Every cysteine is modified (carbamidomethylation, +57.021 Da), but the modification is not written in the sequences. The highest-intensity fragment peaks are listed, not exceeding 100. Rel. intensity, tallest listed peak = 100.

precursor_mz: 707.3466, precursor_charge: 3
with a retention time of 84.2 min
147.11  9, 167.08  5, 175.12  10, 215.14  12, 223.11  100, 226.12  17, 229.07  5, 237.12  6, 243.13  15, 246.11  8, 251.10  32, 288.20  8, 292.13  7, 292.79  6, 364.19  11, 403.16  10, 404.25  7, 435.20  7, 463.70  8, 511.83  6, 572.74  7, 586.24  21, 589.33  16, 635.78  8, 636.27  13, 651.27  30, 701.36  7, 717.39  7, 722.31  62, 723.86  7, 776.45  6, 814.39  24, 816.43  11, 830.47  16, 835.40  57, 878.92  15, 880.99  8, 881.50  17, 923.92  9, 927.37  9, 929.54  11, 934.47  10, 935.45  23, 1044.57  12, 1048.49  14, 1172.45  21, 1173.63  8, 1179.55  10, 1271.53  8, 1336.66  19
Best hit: SYLEYQYEDVLQGQKEK
Probability correct: 99%
Modifications: none; Elemental formula: C95H142N22O33; Calculated monoisotopic mass: 2119.0110 Da; Share of listed intensity explained: 46%; Backbone bonds with an ion: 12 of 16; Protein: serine-type D-Ala-D-Ala carboxypeptidase (BATR1942_10815, A0ABM5LZE6); Location: 274-290; Species: Bacillus atrophaeus; Order not fixed by the main ion series: S1-Y2, Y5-Q6, G13-Q14, K15-E16
Ions assigned:
y1	147.11
internal LE-CO	215.14
a2	223.11
internal LE	243.13
b2	251.10
internal YQ	292.13
b3	364.19
y3	404.25
y5	589.33
y6	717.39
y12-H2O^2+	723.86
y13^2+	814.39
y7	830.47
y14^2+	878.92
y8	929.54
y15^2+	935.45
y9	1044.57
y10	1173.63
y11	1336.66
Probable co-eluting peptide: QMQSFHGQMNVLASEMER (3+), giving y1 175.12, y5 651.27, y6 722.31, y7 835.40, y10 1179.55

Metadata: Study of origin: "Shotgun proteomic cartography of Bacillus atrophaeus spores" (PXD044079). Sample origin: Bacillus atrophaeus ATCC 9372. Recorded for this sample: strain: ATCC 9372; material: spores; extract: SDS-PAGE single band, trypsin digest. Digested with trypsin. Source instrument: Q Exactive HF.